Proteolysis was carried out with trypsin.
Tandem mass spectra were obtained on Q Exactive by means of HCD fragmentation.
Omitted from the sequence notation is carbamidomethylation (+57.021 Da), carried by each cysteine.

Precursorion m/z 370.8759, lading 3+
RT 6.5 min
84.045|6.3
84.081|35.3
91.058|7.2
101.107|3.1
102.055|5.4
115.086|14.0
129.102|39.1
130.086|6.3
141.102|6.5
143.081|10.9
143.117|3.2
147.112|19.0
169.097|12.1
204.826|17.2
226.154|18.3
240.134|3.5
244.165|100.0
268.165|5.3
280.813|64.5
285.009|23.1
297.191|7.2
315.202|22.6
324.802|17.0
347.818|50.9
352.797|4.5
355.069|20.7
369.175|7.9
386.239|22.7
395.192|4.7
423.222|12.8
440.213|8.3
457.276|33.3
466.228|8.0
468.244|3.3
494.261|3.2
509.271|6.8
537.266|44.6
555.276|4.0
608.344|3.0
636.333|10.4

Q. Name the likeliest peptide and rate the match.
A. {"EEKPAVAAAPK": 0.99}

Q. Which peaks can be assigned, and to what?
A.
* 244.165 = y2
* 537.266 = b5-H2O
* 129.102 = y1-H2O
* 84.081 = immonium K-NH3
* 457.276 = y5
* 386.239 = y4
* 315.202 = y3
* 147.112 = y1
* 226.154 = y2-H2O
* 115.086 = internal-AA-CO
* 169.097 = internal-PA
* 143.081 = internal-AA
* 636.333 = b6-H2O
* 466.228 = b4-H2O
* 369.175 = b3-H2O
* 297.191 = y3-H2O
* 141.102 = internal-PA-CO
* 84.045 = immonium E-H2O
* 130.086 = y1-NH3
* 102.055 = a1
* 268.165 = internal-PAV
* 555.276 = b5
* 240.134 = internal-AAP
* 101.107 = immonium K

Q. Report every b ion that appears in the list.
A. b5.

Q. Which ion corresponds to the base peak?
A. You are looking at y2 at m/z 244.165, which corresponds to the last 2 residues (PK), charge 1+.